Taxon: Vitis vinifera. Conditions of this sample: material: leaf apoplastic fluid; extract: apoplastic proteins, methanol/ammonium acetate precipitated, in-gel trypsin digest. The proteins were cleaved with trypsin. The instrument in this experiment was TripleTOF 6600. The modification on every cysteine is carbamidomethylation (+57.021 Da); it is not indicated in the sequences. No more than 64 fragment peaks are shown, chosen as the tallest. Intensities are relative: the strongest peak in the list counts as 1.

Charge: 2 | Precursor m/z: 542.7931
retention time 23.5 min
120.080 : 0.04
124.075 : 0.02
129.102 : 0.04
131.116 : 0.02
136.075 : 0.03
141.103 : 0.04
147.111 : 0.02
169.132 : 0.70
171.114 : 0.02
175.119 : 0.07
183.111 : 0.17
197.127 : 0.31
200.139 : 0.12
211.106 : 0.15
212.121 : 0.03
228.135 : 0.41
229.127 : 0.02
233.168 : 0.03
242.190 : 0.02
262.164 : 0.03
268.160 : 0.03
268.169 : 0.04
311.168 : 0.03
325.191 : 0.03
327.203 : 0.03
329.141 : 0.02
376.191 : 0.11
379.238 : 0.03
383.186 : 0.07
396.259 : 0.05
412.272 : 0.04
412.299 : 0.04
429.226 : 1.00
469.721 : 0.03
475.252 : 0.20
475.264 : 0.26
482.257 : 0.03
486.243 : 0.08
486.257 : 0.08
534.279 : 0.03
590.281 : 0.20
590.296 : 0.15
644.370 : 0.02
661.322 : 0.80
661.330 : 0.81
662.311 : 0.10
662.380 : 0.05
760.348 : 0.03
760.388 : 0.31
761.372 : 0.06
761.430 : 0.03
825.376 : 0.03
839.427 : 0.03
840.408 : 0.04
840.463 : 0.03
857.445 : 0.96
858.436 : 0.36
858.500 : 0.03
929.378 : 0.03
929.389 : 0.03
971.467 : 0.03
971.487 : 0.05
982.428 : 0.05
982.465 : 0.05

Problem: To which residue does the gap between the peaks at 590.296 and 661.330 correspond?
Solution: For a gap of 71.034, the match is alanine (A), with residue mass 71.037.

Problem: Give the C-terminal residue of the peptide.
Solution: Arginine, i.e. R.

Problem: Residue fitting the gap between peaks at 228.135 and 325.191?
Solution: The residue mass of proline (P) is 97.053, which matches the gap of 97.056.

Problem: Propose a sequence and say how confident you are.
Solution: {"INPVADVNSR": "99%"}

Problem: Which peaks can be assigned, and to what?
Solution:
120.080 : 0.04 [?]
124.075 : 0.02 [?]
129.102 : 0.04 [?]
131.116 : 0.02 [?]
136.075 : 0.03 [?]
141.103 : 0.04 [?]
147.111 : 0.02 [?]
169.132 : 0.70 [int. PV-CO]
171.114 : 0.02 [int. VA]
175.119 : 0.07 [y1]
183.111 : 0.17 [?]
197.127 : 0.31 [int. PV]
200.139 : 0.12 [a2]
211.106 : 0.15 [b2-NH3]
212.121 : 0.03 [?]
228.135 : 0.41 [b2]
229.127 : 0.02 [?]
233.168 : 0.03 [?]
242.190 : 0.02 [?]
262.164 : 0.03 [?]
268.160 : 0.03 [?]
268.169 : 0.04 [int. PVA]
311.168 : 0.03 [int. NPV]
325.191 : 0.03 [b3]
327.203 : 0.03 [?]
329.141 : 0.02 [int. DVN]
376.191 : 0.11 [y3]
379.238 : 0.03 [?]
383.186 : 0.07 [int. PVAD]
396.259 : 0.05 [?]
412.272 : 0.04 [?]
412.299 : 0.04 [?]
429.226 : 1.00 [y8^2]
469.721 : 0.03 [?]
475.252 : 0.20 [?]
475.264 : 0.26 [y4]
482.257 : 0.03 [int. PVADV]
486.243 : 0.08 [y9^2]
486.257 : 0.08 [?]
534.279 : 0.03 [prec-NH3^2]
590.281 : 0.20 [?]
590.296 : 0.15 [y5]
644.370 : 0.02 [?]
661.322 : 0.80 [?]
661.330 : 0.81 [y6]
662.311 : 0.10 [?]
662.380 : 0.05 [?]
760.348 : 0.03 [?]
760.388 : 0.31 [y7]
761.372 : 0.06 [?]
761.430 : 0.03 [?]
825.376 : 0.03 [?]
839.427 : 0.03 [y8-H2O]
840.408 : 0.04 [y8-NH3]
840.463 : 0.03 [?]
857.445 : 0.96 [y8]
858.436 : 0.36 [y8+i]
858.500 : 0.03 [?]
929.378 : 0.03 [?]
929.389 : 0.03 [?]
971.467 : 0.03 [?]
971.487 : 0.05 [y9]
982.428 : 0.05 [?]
982.465 : 0.05 [?]